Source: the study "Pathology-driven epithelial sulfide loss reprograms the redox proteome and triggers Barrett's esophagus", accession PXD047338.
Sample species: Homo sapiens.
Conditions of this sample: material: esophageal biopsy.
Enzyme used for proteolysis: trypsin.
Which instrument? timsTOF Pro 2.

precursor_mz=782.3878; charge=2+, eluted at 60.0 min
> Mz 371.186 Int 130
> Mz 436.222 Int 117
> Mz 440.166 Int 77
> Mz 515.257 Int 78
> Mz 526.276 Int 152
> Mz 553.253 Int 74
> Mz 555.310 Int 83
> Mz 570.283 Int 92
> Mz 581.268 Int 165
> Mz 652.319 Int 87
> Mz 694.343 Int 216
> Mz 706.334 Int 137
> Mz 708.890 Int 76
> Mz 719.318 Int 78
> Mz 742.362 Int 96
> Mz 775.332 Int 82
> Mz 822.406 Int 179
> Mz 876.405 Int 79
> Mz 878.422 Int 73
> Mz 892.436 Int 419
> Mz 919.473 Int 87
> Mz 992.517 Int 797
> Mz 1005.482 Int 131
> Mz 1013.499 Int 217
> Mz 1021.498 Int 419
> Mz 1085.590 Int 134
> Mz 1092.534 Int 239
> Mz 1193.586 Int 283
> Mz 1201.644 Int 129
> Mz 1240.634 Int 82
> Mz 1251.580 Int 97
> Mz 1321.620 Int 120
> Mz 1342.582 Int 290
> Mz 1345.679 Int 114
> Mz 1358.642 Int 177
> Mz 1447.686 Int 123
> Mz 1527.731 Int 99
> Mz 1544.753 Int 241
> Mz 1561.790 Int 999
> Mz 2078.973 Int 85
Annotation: 581.268 = y4 | 694.343 = y5 +L | 822.406 = y6 +Q | 1021.498 = y8 +QA | 1092.534 = y9 +A | 1193.586 = y10 +T | 1321.620 = y11 +Q | 371.186 = b3 +ELQ | 742.362 = b7 | 876.405 = y7-NH3 | 652.319 = y11-H2O++
Peptide matches:
1) ELQTAQAQLSEW(+3.99)R - fairly high, 85%
Molecular formula: C66H106N20O24; Calculated mass: 1562.7689 Da; Error: -5.0 ppm; Cleavages seen: 7 of 12; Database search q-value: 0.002; Taxon: Homo sapiens; Precursor neutral mass: 1562.761 Da; Order taken from the database: E1-L2, Q6-A7, S10-R13